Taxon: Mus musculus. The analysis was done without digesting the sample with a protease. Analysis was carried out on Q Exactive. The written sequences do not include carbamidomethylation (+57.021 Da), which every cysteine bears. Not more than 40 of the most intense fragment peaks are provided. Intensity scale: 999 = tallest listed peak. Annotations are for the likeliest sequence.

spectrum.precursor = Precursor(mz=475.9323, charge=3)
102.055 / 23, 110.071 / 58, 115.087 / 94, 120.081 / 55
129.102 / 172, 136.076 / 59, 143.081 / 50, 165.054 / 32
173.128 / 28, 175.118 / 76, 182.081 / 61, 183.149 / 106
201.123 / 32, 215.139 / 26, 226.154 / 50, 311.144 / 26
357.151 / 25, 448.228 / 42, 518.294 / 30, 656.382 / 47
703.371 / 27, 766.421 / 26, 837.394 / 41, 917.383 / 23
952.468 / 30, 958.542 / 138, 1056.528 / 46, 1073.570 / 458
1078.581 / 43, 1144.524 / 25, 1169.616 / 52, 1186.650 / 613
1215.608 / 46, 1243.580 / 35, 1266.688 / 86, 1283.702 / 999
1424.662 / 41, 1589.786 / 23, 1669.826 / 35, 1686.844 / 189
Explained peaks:
1283.702: y11
1186.650: y10
1073.570: y9
958.542: y8
115.087: a2
1266.688: y11-NH3
175.118: y1
1169.616: y10-NH3
143.081: b2
518.294: y4
703.371: y6
215.139: int(TI)
102.055: imm(E)
Top candidate: AAPIDRVGQTIER [secure]
Calculated monoisotopic mass: 1424.7736 Da; Bonds covered: 7 of 12; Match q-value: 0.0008; Source protein: Heterogeneous nuclear ribonucleoprotein M (Hnrnpm, Q9D0E1); Location: 497-509; Protein's organism: Mus musculus; Precursor neutral mass: 1424.775 Da